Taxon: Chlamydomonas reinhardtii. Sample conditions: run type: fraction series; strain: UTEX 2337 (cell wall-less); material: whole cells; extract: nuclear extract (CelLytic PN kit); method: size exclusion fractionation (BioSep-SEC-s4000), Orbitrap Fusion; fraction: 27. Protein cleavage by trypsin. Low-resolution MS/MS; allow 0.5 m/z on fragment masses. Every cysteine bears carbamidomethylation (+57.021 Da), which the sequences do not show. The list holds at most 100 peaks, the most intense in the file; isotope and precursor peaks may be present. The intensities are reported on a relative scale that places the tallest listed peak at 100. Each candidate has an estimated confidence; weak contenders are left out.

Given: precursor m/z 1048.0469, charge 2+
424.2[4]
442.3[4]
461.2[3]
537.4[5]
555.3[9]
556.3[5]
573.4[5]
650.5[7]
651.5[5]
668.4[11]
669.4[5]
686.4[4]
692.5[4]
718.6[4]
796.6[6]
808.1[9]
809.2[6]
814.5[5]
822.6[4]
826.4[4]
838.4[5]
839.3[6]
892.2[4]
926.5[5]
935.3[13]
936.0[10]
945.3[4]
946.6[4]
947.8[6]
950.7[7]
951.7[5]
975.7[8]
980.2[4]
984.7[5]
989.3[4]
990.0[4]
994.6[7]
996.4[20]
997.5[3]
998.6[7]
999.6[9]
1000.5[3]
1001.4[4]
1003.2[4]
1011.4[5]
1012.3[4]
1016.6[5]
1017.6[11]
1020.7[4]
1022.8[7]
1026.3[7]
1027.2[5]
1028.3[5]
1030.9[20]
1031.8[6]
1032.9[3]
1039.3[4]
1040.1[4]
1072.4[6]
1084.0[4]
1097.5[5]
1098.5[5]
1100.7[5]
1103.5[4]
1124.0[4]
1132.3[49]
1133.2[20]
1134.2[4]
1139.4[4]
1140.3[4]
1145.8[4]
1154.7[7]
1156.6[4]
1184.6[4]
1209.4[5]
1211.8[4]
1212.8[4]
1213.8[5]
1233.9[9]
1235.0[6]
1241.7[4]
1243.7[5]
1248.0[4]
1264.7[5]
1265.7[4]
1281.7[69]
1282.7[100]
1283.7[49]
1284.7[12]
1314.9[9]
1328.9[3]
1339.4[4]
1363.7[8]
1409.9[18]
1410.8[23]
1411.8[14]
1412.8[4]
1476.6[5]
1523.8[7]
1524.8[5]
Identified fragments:
* 461.2 = y4
* 838.4 = y7
* 1184.6 = y10
* 1281.7 = y11
* 1409.9 = y12
* 935.3 = y17 2+
* 686.4 = b7
* 814.5 = b8
* 555.3 = b6-H2O
* 668.4 = b7-H2O
* 796.6 = b8-H2O
* 669.4 = b7-H2O isotope
Plausible peptides:
- LLSGTTLKPSVCTFEATNR | confident
Modifications: only the fixed ones; Elemental formula: C90H151N25O30S; Monoisotopic mass: 2094.0779 Da; Mass error: +0.6 ppm; Cleavages seen: 6 of 18; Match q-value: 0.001; Precursor neutral mass: 2094.079 Da; Residues whose order the peaks leave open: S3-L7, S10-C12, T13-E15, A16-R19